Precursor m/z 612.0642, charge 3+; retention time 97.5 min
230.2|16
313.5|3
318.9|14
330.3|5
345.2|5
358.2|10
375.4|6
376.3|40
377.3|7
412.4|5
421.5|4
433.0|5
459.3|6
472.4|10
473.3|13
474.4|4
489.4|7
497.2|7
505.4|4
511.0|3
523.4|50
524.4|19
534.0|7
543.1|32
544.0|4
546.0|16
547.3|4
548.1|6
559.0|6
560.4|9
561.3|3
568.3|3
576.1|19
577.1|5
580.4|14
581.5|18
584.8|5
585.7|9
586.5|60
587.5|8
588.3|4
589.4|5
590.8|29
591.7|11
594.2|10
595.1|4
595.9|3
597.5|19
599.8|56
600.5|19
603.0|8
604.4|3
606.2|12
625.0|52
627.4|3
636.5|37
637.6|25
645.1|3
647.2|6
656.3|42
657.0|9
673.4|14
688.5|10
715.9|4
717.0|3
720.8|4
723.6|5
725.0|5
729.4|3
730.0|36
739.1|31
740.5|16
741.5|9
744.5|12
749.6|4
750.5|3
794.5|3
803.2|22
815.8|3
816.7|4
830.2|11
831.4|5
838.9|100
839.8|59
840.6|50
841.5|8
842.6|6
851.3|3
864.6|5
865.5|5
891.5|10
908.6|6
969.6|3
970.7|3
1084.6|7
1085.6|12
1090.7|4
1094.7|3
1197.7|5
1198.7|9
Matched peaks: 376.3 [y1 +K(tmt)]; 489.4 [y2 +I]; 586.5 [y3 +P]; 1090.7 [y5 +FK(tmt)]; 546.0 [y5++]; 581.5 [y6++ +A]; 688.5 [y8++ +TL]; 739.1 [y9++ +T]; 358.2 [b1 +(tmt)-Q]; 459.3 [b2 +T]; 560.4 [b3 +T]; 744.5 [b5 +LA]; 891.5 [b6 +F]; 625.0 [b7++ +K(tmt)]; 730.0 [b9++ +PI]; 330.3 [a1]; 472.4 [y2-NH3 or y4++]; 673.4 [b4 or b8++]; 606.2 [prec-H2O+++]; 377.3 [y1 13C]; 561.3 [b3 13C]; 587.5 [y3 13C]
Putative peptide: (tmt)-QTTLAFK(tmt)PIK(tmt)
Certainty: 99%
Alternatives: none in contention
Mods: a TMT 6/10/11-plex tag on the N-terminus, a TMT 6/10/11-plex tag on K7 and a TMT 6/10/11-plex tag on K10 | Molecular formula: C78[13C]12H151N16[15N]3O20 | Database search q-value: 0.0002 | Source protein: DNA topoisomerase 2-alpha (TOP2A, P11388) | Organism: Homo sapiens

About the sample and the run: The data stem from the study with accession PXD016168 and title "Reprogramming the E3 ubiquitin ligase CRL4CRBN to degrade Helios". Sample species: Homo sapiens. Sample conditions: run type: fraction series; strain: Jurkat; material: cells; health: T-cell acute lymphoblastic leukemia cell line; time: 4 hours; tmt channels: vehicle (DMSO) x3, ALV1 1 µM, ALV2 1 µM; fraction: 16. Protease: trypsin. Setup: Orbitrap Fusion Lumos, CID. The fragment scans are low resolution (about ±0.5 m/z).